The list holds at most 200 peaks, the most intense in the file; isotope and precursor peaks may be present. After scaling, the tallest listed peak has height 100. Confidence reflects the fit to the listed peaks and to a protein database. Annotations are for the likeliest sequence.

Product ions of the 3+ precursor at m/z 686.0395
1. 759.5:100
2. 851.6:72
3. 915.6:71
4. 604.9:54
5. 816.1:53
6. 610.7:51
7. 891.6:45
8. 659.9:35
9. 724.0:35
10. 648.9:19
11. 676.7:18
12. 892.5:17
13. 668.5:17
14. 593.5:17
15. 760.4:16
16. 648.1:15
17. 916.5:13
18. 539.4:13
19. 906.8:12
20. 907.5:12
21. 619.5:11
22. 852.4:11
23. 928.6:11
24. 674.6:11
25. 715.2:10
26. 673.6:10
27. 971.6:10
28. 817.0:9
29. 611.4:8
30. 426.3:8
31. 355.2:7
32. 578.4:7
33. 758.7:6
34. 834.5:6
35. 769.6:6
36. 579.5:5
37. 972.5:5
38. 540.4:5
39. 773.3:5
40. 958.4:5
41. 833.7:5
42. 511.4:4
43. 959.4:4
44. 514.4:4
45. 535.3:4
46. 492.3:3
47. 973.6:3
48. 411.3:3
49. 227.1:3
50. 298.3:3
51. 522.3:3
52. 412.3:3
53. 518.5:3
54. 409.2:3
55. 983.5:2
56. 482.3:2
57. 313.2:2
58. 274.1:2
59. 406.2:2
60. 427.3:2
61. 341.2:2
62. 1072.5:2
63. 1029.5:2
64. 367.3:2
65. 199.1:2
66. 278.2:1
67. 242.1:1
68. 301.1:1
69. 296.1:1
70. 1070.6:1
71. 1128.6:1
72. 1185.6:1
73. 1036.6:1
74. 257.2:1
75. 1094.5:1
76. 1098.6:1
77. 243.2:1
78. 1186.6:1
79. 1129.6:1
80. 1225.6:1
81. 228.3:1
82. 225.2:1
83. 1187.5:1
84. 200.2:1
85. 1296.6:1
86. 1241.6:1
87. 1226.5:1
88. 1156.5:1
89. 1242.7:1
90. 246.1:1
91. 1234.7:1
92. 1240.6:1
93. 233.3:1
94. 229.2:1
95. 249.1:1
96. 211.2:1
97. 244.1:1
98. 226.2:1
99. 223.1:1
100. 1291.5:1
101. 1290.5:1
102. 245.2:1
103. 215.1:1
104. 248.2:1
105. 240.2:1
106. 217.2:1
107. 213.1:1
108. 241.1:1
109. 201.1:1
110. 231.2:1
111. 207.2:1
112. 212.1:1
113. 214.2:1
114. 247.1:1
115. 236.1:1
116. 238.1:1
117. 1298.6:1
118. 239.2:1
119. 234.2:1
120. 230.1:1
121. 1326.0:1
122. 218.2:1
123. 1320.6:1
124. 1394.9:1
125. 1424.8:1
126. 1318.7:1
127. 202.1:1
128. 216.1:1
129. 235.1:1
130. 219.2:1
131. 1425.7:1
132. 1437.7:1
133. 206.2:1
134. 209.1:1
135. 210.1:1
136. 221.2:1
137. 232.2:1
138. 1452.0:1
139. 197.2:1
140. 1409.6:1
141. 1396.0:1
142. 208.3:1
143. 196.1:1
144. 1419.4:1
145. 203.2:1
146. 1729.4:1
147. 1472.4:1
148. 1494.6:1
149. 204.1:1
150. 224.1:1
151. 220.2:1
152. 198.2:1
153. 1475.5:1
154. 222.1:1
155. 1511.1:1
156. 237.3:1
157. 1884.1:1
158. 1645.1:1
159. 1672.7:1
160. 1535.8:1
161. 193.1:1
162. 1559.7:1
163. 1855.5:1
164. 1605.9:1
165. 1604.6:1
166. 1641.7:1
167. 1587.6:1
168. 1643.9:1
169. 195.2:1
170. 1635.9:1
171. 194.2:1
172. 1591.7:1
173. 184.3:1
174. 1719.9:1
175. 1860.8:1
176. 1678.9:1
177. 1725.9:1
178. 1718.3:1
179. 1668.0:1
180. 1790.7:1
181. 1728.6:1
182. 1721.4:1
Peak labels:
227.1  b_2
355.2  b_3
406.2  y_3
409.2  b_4-NH3
426.3  b_4
427.3  b_4 13C
511.4  a_5
514.4  y_8(2+)
522.3  b_5-NH3
535.3  y_4
539.4  b_5
540.4  b_5 13C
578.4  y_9(2+)
593.5  b_6-NH3
604.9  y_15-H2O(3+)
610.7  y_15(3+) or b_6
659.9  y_10(2+)
715.2  y_11-H2O(2+) or y_11-NH3(2+)
724.0  y_11(2+)
759.5  y_12(2+)
816.1  y_13(2+)
851.6  y_14(2+)
906.8  y_15-H2O(2+) or y_15-NH3(2+)
915.6  y_15(2+)
Rank 1: LLQALAQYQNHLQEQPR(+6), 99%
Calculated mass: 2055.0957 Da
Mass error: +0.5 ppm
Matched intensity: 61%
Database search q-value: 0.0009
Protein match: Myb-binding protein 1A (MYBBP1A, Q9BQG0)
Residues: 162-178
Species: Homo sapiens
Neutral mass: 2055.097 Da
Order not fixed by the main ion series: N10-Q13, Q15-R17

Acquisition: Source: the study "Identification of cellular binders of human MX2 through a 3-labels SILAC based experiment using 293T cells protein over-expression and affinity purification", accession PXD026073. The sample comes from Homo sapiens. The sample: strain: 293T; material: cell lysate; extract: streptavidin affinity purification. Proteins were subjected to digestion with trypsin. Analysis was carried out on LTQ Orbitrap Velos. Fragment masses are of low resolution, good to about 0.5 m/z.